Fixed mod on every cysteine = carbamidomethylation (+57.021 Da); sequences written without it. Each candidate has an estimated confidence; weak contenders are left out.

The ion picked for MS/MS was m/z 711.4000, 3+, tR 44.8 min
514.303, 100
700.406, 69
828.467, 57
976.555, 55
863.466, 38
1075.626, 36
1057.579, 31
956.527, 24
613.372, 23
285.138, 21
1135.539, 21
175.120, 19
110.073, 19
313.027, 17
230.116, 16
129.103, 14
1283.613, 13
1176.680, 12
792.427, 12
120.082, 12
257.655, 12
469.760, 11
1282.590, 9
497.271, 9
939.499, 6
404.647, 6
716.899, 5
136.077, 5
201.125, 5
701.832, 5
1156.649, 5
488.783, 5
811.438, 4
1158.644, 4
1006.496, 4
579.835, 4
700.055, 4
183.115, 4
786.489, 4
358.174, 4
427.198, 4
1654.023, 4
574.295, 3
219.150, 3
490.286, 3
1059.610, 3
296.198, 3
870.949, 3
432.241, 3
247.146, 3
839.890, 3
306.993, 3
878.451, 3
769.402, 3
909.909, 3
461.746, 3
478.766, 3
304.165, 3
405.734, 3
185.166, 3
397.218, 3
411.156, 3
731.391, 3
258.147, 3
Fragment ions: immonium F at 120.08, y1 at 175.12, int. SL-H2O at 183.12, int. SL at 201.13, int. TQ at 230.12, y4^2+ at 257.66, y2 at 304.17, int. TQQ at 358.17, y7-H2O^2+ at 405.73, b8^2+ at 432.24, y8-H2O^2+ at 469.76, y8^2+ at 478.77, b9^2+ at 488.78, y4-NH3 at 497.27, y4 at 514.30, b11-H2O^2+ at 579.84, y5 at 613.37, y6 at 700.41, b13^2+ at 716.90, b7 at 792.43, y7-NH3 at 811.44, y7 at 828.47, b8 at 863.47, y8-NH3 at 939.50, y8 at 956.53, b9 at 976.56, y9 at 1057.58, b10 at 1075.63, y10 at 1156.65, b11 at 1176.68
Potential peptides:
1) KSLFTNTALVTQQSVPIER 99%
Modifications: none
Molecular formula: C94H158N26O30
Error: +6.8 ppm
Explained intensity: 74%
Cleavages seen: 11 of 18
Protein: Zinc finger protein 354C (ZNF354C, Q86Y25)
Residues: 167-185
Protein's organism: Homo sapiens
Observed mass: 2131.178 Da

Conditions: The origin of the sample is Homo sapiens. MS/MS fragmentation: HCD.